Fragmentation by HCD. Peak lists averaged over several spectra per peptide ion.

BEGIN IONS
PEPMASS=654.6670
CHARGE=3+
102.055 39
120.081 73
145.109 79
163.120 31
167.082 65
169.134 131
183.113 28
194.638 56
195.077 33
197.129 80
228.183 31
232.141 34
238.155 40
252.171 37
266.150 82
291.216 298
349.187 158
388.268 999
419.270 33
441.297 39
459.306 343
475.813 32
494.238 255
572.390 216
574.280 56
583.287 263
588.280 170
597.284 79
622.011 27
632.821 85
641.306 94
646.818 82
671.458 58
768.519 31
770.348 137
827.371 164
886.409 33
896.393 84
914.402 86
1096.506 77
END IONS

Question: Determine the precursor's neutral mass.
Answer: Multiplying (m/z − 1.00728) by 3 gives a neutral mass of 1960.979 Da.

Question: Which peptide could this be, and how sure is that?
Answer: [iTRAQ4plex]-SFDFEGSLS[Phospho]PVIAPK[iTRAQ4plex]
Est. probability: 0.99
Runners-up: nothing close

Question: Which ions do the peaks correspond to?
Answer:
ion	m/z
y2	388.27
y3	459.31
y1	291.22
b3	494.24
y4	572.39
b6	827.37
b5	770.35
int PV-CO	169.13
b4	641.31
b7	914.40
b7-H2O	896.39
int PV	197.13
cleaved tag	145.11
b9-H3PO4	1096.51
immonium F	120.08
y5	671.46
y2++	194.64
immonium E	102.06
y3-H2O	441.30
b1	232.14
y7-H3PO4++	419.27
a7	886.41
y8-H3PO4++	475.81
y6	768.52
p-H3PO4+++	622.01

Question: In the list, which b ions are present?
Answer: b1, b3, b4, b5, b6 and b7.

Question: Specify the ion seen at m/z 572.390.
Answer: m/z 572.390 is due to y4, that is, the last 4 residues (IAPK), charge 1+.

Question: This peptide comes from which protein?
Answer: Anaphase-promoting complex subunit 1 (Anapc1, P53995), residues 680 to 694.

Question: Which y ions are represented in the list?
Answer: y1, y2, y3, y4, y5 and y6.